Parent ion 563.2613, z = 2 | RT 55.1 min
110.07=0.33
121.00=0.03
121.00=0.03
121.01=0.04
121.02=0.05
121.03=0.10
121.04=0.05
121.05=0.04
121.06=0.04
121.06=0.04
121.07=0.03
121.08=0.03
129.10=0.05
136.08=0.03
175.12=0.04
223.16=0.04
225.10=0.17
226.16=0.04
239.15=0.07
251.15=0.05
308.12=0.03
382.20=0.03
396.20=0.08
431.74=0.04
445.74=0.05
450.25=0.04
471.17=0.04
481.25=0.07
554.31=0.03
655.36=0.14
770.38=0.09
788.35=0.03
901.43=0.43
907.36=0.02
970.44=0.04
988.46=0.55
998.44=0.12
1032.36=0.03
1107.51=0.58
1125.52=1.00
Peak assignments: y1 +R = 175.12; y5 = 655.36; y6 +D = 770.38; y7 +M = 901.43; y8 +S = 988.46; b2 +HS = 225.10; b4 +MD = 471.17; b7 +FVA = 788.35; y8-H2O = 970.44; prec = 1125.52; immonium H = 110.07; immonium Y = 136.08
Rank 1: HSMDFVAYR - 99%
PTMs: none
Calculated monoisotopic mass: 1124.5073 Da
Mass error: +0.7 ppm
Intensity explained: 61%
Backbone bonds with an ion: 6 of 8
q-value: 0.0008
Protein: Cytochrome c1, heme protein, mitochondrial (CYC1, P08574)
Position in protein: 125-133
Organism: Homo sapiens
Order taken from the database: F5-A7

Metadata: Taxon: Homo sapiens. Frozen tumour tissue was homogenised and lysed in CHAPS. MHC I complexes were immunoprecipitated with W6/32, eluted with acid and peptides desalted on C18 stage tips. Runs used a nanoLC Aurora 25 cm C18 column with a 106 min gradient on an Orbitrap Ascend in DDA mode. Sample details: material: primary tumor tissue (colon); clinical group: colorectal adenocarcinoma; extract: HLA class I peptides (W6/32 immunoprecipitation). These peptides were analyzed without prior protease digestion. Spectra from Orbitrap Ascend.